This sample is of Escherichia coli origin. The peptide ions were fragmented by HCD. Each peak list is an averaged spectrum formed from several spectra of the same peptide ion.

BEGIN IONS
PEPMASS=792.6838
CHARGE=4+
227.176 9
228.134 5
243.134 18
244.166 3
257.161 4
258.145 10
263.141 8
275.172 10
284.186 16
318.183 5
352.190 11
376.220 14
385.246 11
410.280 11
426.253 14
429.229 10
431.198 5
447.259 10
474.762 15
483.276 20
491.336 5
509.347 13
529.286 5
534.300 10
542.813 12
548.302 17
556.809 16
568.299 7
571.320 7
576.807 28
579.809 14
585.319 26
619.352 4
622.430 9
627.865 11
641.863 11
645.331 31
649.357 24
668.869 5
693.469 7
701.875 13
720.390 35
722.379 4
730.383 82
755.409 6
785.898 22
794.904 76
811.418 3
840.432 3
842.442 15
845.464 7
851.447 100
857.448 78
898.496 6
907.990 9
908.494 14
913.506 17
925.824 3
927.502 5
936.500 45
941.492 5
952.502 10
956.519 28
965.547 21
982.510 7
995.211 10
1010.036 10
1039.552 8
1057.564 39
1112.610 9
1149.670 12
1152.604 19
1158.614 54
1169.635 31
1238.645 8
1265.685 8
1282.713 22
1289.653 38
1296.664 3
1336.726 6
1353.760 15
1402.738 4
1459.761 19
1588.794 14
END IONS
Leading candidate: LAPLAKVINDNFGIIEGLMTTVHATTATQK
Conf.: very high
Modifications: none; Molecular formula: C141H235N37O43S; Calculated mass: 3166.7060 Da; Matched intensity: 70%; From protein: Glyceraldehyde-3-phosphate dehydrogenase A (gapA, P0A9B2); Position in protein: 155-184; Species: Escherichia coli
Assignments: 227.176: internal II, 228.134: internal IN, 243.134: internal IE, 257.161: y2-18, 258.145: y2-17, 275.172: y2, 318.183: internal FGI, 376.220: y3, 410.280: internal PLAK, 429.229: y8^2, 431.198: internal EGLM, 447.259: y4, 509.347: internal PLAKV, 529.286: y10^2, 548.302: y5, 579.809: y11^2, 622.430: internal PLAKVI, 645.331: y12^2, 649.357: y6, 668.869: b13-17^2, 693.469: b7, 701.875: y13^2, 720.390: y7, 730.383: y14^2, 785.898: y15-18^2, 794.904: y15^2, 842.442: y16-18^2, 851.447: y16^2, 857.448: y8, 907.990: y17^2, 908.494: y17^2 13C, 927.502: y18-18^2, 936.500: y18^2, 956.519: y9, 995.211: y28^3, 1010.036: y19^2, 1039.552: y10-18, 1057.564: y10, 1149.670: b11, 1158.614: y11, 1289.653: y12, 1336.726: b13-17, 1353.760: b13, 1402.738: y13, 1459.761: y14, 1588.794: y15